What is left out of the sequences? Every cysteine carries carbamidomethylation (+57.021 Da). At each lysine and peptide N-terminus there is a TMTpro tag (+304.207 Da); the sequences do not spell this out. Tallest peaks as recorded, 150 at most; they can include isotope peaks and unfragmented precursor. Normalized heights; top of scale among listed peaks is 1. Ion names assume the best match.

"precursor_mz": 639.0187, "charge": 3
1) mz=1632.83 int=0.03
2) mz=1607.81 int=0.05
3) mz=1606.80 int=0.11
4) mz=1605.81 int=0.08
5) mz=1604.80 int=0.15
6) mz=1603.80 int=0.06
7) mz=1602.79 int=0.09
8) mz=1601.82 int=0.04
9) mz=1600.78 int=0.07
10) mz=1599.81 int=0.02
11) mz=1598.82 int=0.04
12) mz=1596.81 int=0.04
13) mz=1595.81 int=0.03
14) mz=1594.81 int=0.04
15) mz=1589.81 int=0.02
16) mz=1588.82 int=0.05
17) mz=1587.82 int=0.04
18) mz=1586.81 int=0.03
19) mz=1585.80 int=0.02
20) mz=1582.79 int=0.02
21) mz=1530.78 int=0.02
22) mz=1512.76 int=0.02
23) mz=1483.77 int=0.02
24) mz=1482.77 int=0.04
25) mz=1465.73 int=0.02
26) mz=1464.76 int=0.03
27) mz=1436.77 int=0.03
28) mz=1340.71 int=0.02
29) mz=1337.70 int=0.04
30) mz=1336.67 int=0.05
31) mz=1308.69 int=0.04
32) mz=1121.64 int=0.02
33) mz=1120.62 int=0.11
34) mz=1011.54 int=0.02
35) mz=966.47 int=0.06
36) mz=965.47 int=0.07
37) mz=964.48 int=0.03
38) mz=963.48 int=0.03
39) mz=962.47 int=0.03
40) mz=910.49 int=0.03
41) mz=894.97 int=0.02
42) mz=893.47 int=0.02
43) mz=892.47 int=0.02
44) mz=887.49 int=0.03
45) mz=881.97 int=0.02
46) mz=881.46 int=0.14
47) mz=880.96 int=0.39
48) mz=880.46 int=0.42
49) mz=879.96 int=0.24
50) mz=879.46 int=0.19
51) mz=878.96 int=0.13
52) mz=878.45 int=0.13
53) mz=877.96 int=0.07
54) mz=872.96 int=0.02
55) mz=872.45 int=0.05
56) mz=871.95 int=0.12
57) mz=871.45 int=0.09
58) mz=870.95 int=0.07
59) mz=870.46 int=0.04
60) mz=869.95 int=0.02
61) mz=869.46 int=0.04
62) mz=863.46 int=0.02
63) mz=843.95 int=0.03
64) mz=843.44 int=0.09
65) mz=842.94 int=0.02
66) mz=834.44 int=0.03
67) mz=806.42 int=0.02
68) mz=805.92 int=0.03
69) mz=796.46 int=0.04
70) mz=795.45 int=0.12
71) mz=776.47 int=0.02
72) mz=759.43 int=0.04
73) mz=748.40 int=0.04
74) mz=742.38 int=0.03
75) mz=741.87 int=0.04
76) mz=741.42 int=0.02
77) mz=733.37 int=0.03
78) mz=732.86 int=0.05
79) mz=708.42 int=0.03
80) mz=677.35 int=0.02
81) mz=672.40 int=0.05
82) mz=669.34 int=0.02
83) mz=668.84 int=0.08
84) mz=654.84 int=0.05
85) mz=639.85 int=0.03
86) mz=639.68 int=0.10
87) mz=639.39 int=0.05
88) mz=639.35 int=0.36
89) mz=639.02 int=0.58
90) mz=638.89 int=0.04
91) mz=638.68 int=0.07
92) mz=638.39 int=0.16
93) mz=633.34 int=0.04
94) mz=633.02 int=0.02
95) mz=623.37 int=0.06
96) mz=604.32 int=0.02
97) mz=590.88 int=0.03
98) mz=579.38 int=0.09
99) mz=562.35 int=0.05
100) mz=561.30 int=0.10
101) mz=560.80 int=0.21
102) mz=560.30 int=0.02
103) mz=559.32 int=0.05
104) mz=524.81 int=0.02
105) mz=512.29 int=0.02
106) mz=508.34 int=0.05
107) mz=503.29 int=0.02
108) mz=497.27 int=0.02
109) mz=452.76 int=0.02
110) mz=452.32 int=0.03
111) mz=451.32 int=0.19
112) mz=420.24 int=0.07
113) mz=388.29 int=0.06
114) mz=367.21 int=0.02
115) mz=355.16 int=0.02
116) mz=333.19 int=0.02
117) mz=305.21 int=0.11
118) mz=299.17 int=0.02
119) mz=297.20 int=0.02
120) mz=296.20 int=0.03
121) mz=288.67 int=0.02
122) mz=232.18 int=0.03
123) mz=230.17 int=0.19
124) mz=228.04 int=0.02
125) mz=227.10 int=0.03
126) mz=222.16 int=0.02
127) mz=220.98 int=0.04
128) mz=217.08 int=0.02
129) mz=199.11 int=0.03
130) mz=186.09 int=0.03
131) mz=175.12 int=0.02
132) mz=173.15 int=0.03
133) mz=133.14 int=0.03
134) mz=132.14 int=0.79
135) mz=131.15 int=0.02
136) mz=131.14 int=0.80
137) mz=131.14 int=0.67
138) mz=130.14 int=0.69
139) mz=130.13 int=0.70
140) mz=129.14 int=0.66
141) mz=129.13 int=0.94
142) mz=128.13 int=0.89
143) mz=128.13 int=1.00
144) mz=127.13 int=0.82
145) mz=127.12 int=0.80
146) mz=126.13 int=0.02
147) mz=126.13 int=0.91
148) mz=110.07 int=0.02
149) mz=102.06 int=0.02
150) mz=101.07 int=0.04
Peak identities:
imm. Q	101.07
imm. E	102.06
reporter	126.13
reporter	126.13
reporter	127.12
reporter	127.13
reporter	128.13
reporter	128.13
reporter	129.13
reporter	129.14
reporter	130.13
reporter	130.14
reporter	131.14
reporter	131.14
reporter	131.15
reporter	132.14
reporter	133.14
b2²⁺	288.67
cleaved tag	305.21
b1	420.24
y1	451.32
y1+i	452.32
b5²⁺	452.76
y6-H2O²⁺	497.27
b6²⁺	503.29
b2-NH3	559.32
b7²⁺	560.80
b7²⁺+i	561.30
y2-NH3	562.35
y2	579.38
b8²⁺	604.32
precursor-H2O³⁺	633.02
precursor-NH3³⁺	633.34
precursor³⁺	639.02
precursor³⁺+i	639.35
precursor³⁺+2i	639.68
b9²⁺	668.84
b9²⁺+i	669.34
b3-NH3	672.40
y3	708.42
b10²⁺	732.86
b10²⁺+i	733.37
y10²⁺	748.40
b4-NH3	759.43
b4	776.47
y4	795.45
y4+i	796.46
b5-NH3	887.49
y5-H2O	892.47
y5-NH3	893.47
y5	910.49
y6	1011.54
b9	1336.67
Rank 1: DRLSQTDSEQK (firm, 99%)
PTMs: only the fixed ones | Formula: C67[13C]14H137N19[15N]4O29 | Theoretical neutral mass: 1914.0304 Da | Precursor error: +2.0 ppm | Explained intensity: 70% | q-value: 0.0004

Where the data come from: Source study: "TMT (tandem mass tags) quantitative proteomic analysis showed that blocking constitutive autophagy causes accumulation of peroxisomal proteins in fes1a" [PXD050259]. The biological source of the sample is Arabidopsis thaliana. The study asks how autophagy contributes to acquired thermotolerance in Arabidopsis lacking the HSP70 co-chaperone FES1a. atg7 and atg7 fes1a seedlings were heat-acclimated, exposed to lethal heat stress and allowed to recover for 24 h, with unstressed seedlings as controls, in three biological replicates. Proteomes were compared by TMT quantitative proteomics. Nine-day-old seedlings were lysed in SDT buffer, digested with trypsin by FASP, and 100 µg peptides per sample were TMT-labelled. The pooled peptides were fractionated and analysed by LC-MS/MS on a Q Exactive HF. Peptides were generated by digestion with trypsin. Run on Q Exactive HF, fragmented with HCD.